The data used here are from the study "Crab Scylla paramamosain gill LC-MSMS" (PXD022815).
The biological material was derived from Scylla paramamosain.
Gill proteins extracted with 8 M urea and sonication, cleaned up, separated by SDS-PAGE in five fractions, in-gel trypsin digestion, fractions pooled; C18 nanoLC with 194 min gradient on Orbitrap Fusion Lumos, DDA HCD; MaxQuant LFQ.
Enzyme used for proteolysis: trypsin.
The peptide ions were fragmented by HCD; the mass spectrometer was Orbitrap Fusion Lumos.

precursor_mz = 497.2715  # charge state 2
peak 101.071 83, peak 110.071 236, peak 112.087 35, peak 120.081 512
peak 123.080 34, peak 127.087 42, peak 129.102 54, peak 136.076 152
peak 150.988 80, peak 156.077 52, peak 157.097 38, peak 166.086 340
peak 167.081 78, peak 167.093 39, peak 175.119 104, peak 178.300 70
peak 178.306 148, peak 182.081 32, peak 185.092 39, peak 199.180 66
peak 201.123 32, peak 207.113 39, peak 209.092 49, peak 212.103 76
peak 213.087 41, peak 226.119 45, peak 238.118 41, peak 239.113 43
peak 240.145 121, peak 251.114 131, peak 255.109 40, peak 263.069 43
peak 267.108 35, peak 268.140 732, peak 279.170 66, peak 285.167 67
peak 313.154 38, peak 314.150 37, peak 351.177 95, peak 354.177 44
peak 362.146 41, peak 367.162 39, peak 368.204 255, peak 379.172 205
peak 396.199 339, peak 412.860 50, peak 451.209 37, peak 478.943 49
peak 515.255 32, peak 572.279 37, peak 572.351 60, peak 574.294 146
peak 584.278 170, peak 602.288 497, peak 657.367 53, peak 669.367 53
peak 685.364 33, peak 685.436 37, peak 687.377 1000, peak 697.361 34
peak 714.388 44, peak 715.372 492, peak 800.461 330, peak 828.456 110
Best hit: DRVSGSILF
Est. probability: 98%
Competing matches: none
Bonds covered: 4 of 8
Source protein: Basement membrane-specific heparan sulfate proteoglycan core protein (O3P69_003490, A0AAW0UMJ9)
Position in protein: 1660-1668
Taxon: Scylla paramamosain
Observed mass: 992.528 Da
Cleavage: one end was not made by the enzyme
Order not fixed by the main ion series: D1-G5
Fragment ions: [(112.09, "imm. R-NH3"), (120.08, "imm. F"), (166.09, "y1+"), (255.11, "b2-NH3+"), (279.17, "y2+"), (354.18, "b3-NH3+"), (515.26, "b5+"), (574.29, "a6+"), (584.28, "b6-H2O+"), (602.29, "b6+"), (687.38, "a7+"), (697.36, "b7-H2O+"), (715.37, "b7+"), (800.46, "a8+"), (828.46, "b8+")]